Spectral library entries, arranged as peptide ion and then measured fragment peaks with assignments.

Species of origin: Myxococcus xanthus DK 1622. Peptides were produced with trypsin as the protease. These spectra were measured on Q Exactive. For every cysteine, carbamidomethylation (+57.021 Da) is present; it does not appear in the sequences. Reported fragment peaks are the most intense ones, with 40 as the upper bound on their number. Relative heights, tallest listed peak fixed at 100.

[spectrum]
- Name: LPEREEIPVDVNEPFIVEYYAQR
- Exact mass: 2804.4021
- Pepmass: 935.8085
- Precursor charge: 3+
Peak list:
> 197.13:12 "PV internal"
> 215.14:13
> 217.13:17 "PF-CO internal"
> 245.13:28 "PF internal"
> 263.14:14
> 302.14:10
> 312.16:36 "PVD internal"
> 320.12:11
> 352.19:14
> 358.21:15 "PFI internal"
> 374.21:11 "y3"
> 397.17:13
> 411.22:10 "PVDV internal"
> 493.21:15
> 537.28:15 "y4"
> 544.24:12 "EREE internal"
> 589.81:19 "b10^2+"
> 643.33:13 "y10^2+"
> 654.31:12 "PVDVNE internal"
> 700.34:30 "y5"
> 718.32:52
> 754.37:33 "b6"
> 760.88:11 "b13^2+"
> 829.38:40 "y6"
> 861.33:10
> 867.46:78 "b7"
> 878.35:40
> 928.45:58 "y7"
> 991.43:28
> 1041.54:28 "y8"
> 1063.58:14 "b9"
> 1138.66:28
> 1177.52:30
> 1178.59:38 "b10"
> 1188.61:17 "y9"
> 1277.68:12 "b11"
> 1285.66:100 "y10"
> 1308.55:21
> 1520.76:39 "b13"
> 1528.74:11 "y12"
Est. probability: 0.99